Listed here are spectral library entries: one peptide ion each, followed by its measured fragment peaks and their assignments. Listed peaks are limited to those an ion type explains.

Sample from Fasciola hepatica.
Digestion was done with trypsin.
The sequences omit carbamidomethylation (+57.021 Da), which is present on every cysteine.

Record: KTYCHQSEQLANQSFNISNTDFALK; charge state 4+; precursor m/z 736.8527
120.083, 11.5 <Imm-F>
262.117, 4.7 <int. FN>
331.236, 5.6 <y3+>
593.325, 5.1 <y5+>
673.817, 10.5 <b11++>
683.983, 5.2 <b17+++>
690.301, 6.8 <b5+>
694.384, 8.7 <y6+>
791.402, 5.0 <y7-NH3+>
808.420, 28.0 <y7+>
829.371, 7.6 <b14-H2O++>
829.858, 7.0 <b14-NH3++>
878.430, 6.8 <y8-NH3+>
895.447, 100.0 <y8+>
968.924, 16.3 <b16++>
1008.537, 21.1 <y9+>
1034.432, 4.8 <b8+>
1122.567, 19.9 <y10+>
1162.512, 12.9 <b9+>
1275.572, 15.9 <b10+>
1460.664, 10.3 <b12+>
1588.736, 12.7 <b13+>
1657.739, 12.3 <b14-H2O+>
1675.760, 6.8 <b14+>
1804.802, 9.7 <b15-H2O+>
1822.835, 9.5 <b15+>
Match confidence: almost certain

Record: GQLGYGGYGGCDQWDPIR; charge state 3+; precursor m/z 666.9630
159.091, 19.9 <Imm-W>
175.119, 12.7 <y1+>
186.088, 29.0 <b2+>
299.172, 11.4 <b3+>
385.258, 100.0 <y3+>
390.108, 12.7 <int. GGCD>
491.262, 17.3 <a5+>
500.278, 37.1 <y4+>
519.255, 25.4 <b5+>
686.358, 57.2 <y5+>
740.817, 14.5 <y13++>
796.363, 12.7 <b8+>
797.397, 16.8 <y6-NH3+>
814.421, 25.9 <y6+>
835.381, 10.9 <b9-H2O+>
907.396, 10.9 <y16++>
929.453, 18.7 <y7+>
1089.488, 11.4 <y8+>
1146.508, 12.7 <y9+>
1185.452, 10.9 <b12+>
1313.544, 18.6 <b13+>
1700.709, 15.0 <y15+>
Match confidence: almost certain

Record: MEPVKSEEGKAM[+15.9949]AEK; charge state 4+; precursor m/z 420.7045
104.054, 7.4 <Imm-M>
130.088, 3.2 <y1-NH3+>
147.113, 3.2 <y1+>
233.095, 20.2 <a2+>
261.092, 17.5 <b2+>
347.190, 4.0 <y3+>
565.269, 5.8 <y5+>
661.840, 5.3 <y12++>
710.365, 6.9 <y13++>
750.383, 8.0 <y7+>
1031.501, 5.3 <y10-CH4SO+>
1095.498, 3.2 <y10+>
1096.509, 3.2 <y10+ isotope>
1223.600, 17.5 <y11+>
1258.673, 3.2 <y12-CH4SO+>
1355.724, 8.5 <y13-CH4SO+>
1419.715, 100.0 <y13+>
1530.764, 15.9 <y14-H2O+>
1548.748, 5.8 <y14+>
1679.800, 32.9 <parent+>
Match confidence: almost certain

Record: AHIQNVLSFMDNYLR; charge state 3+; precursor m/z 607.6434
288.203, 11.6 <y2+>
450.240, 11.5 <b4+>
663.358, 48.0 <b6+>
680.328, 41.8 <y5+>
776.434, 23.1 <b7+>
811.371, 35.1 <y6+>
863.472, 17.3 <b8+>
958.452, 46.0 <y7+>
1045.483, 100.0 <y8+>
1140.565, 11.6 <y9-H2O+>
1158.583, 24.7 <y9+>
Match confidence: almost certain